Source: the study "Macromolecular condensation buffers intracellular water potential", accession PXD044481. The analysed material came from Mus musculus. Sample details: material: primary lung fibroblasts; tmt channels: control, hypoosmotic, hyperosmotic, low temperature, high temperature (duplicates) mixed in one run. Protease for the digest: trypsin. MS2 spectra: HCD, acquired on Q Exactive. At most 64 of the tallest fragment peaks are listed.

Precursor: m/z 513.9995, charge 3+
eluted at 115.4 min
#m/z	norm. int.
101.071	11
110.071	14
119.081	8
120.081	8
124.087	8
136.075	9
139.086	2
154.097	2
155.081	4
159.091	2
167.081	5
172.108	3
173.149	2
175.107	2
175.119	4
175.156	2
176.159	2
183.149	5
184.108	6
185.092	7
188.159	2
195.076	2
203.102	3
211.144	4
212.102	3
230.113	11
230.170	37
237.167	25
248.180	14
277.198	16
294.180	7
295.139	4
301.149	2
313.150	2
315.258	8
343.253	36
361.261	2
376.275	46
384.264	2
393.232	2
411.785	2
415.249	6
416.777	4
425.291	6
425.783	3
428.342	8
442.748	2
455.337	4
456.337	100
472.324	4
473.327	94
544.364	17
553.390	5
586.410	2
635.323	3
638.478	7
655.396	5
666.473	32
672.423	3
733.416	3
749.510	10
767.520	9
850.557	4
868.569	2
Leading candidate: [TMT6plex]-LIPLTTQAPK[TMT6plex] [0.99]
Molecular formula: C66[13C]8H128N14[15N]2O18
Share of listed intensity explained: 74%
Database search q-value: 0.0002
Protein's organism: Mus musculus
Measured neutral mass: 1538.977 Da
Marked peaks: y1 (376.275), y2 (473.327), y2^2+ (237.167), y3 (544.364), y4 (672.423), b1 (343.253), b2 (456.337), b3 (553.390), b4 (666.473), b5 (767.520), b6 (868.569), y4-NH3 (655.396), b5-H2O (749.510), b6-H2O (850.557), a1 (315.258), a2 (428.342), a4 (638.478), TT-CO internal (175.107), IP-CO internal (183.149), TT-H2O internal (185.092), TT internal (203.102), IP internal (211.144), TQ-H2O internal (212.102), TQ internal (230.113), TQA internal (301.149), Imm-Q (101.071), tag ion (230.170)